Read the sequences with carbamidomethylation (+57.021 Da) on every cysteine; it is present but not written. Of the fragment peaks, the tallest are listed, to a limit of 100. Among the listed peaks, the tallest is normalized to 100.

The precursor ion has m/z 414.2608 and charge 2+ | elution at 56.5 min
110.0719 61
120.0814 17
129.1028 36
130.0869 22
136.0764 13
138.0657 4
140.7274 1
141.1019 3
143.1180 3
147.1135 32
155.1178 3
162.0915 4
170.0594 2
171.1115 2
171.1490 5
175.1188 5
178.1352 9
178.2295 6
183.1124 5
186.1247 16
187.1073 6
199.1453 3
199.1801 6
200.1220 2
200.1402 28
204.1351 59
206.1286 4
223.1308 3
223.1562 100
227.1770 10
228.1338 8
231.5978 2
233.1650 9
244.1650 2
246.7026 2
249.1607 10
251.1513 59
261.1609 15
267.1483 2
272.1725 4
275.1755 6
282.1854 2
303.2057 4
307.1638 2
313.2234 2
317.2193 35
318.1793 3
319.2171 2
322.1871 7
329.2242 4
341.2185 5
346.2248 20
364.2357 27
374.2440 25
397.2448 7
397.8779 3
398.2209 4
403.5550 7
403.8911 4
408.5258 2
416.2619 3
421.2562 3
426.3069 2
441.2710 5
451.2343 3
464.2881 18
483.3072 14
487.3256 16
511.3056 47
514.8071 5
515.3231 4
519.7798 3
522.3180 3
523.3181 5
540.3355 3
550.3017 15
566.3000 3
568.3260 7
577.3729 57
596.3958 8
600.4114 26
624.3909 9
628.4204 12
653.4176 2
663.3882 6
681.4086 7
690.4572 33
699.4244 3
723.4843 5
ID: HILFLGK
Match confidence: 99%
Other candidates: none
Matched intensity: 70%; Cleavages seen: 6 of 6; Measured neutral mass: 826.507 Da
Fragment ions: 147.11 y1, 204.14 y2, 317.22 y3, 464.29 y4, 577.37 y5, 690.46 y6, 251.15 b2, 364.24 b3, 511.31 b4, 624.39 b5, 681.41 b6, 129.10 y1-H2O, 130.09 y1-NH3, 186.12 y2-H2O, 187.11 y2-NH3, 346.22 b3-H2O, 223.16 a2, 483.31 a4, 596.40 a5, 653.42 a6, 143.12 LG-CO internal, 171.11 LG internal, 199.18 IL-CO internal, 227.18 IL internal, 233.17 LF-CO internal, 261.16 LF internal, 374.24 ILF internal, 110.07 imm. H, 120.08 imm. F

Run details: enzyme=trypsin. Setup: Orbitrap Fusion Lumos, HCD.